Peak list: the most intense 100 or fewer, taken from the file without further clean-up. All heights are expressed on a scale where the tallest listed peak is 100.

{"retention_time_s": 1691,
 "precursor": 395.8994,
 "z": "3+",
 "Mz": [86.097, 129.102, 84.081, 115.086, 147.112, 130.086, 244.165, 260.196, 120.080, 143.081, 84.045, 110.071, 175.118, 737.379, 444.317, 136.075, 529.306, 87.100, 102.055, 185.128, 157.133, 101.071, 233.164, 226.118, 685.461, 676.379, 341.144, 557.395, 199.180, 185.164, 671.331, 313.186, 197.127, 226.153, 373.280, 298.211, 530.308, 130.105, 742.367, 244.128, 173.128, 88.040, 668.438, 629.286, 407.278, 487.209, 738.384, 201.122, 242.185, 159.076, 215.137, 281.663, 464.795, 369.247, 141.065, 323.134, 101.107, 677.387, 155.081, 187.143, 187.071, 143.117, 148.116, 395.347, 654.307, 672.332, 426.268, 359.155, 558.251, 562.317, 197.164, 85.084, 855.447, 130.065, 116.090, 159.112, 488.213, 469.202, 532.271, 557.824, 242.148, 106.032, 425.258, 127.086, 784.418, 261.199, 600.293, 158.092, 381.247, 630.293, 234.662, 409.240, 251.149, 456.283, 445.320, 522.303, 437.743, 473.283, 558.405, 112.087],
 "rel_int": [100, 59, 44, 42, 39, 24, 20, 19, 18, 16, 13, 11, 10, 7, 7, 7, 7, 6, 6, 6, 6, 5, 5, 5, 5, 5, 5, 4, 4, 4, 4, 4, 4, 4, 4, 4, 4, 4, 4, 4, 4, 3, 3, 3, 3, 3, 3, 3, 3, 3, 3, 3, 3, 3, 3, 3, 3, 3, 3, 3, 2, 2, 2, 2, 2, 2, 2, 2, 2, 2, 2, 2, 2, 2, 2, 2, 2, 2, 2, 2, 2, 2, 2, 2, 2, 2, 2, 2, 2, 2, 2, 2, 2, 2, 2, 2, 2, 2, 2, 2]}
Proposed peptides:
* AADDKQLAILK - almost certain, 99%
Modifications: none; Chemical formula: C52H92N14O17; Bond coverage: 10 of 10; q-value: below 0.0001; Protein: Uncharacterized protein (PTTT1_LOCUS31578, A0A8J9SZH8); Position in protein: 101-111; Protein's organism: Phaeodactylum tricornutum; Precursor neutral mass: 1184.676 Da; Residues whose order the peaks leave open: none
Peak annotations: y1 (147.112), y2 (260.196), y3 (373.280), y3^2+ (187.143), y4 (444.317), y5 (557.395), y6 (685.461), y7^2+ (407.278), y8^2+ (464.795), y9^2+ (522.303), y10^2+ (557.824), b2 (143.081), b6 (629.286), b7 (742.367), y1-H2O (129.102), y1-NH3 (130.086), y2-H2O (242.185), y6-NH3 (668.438), y8-NH3^2+ (456.283), a2 (115.086), LA-CO internal (157.133), AD-CO internal (159.076), LA internal (185.128), AD internal (187.071), QL internal (242.148), DK internal (244.128), LAI internal (298.211), QLA internal (313.186), DDK internal (359.155), QLAI internal (426.268), DDKQ internal (487.209), immonium Q-NH3 (84.045), immonium K-NH3 (84.081), immonium L/I (86.097), immonium D (88.040), immonium Q (101.071), immonium K (101.107), immonium K-NH3 M+1 (85.084), immonium L/I M+1 (87.100), a2 M+1 (116.090), y1-H2O M+1 (130.105), y1 M+1 (148.116), y2 M+1 (261.199), y4 M+1 (445.320), DDKQ internal M+1 (488.213), b6 M+1 (630.293)

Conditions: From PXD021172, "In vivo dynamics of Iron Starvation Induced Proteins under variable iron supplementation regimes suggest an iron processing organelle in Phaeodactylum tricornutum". Sampled organism(s): Phaeodactylum tricornutum. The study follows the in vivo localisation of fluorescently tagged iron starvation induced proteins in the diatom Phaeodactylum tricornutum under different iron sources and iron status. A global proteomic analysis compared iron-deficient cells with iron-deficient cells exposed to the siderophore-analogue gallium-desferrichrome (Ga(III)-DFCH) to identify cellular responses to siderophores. Conditions of this sample: material: cells. Digestion protease: trypsin. Acquired on Q Exactive Plus.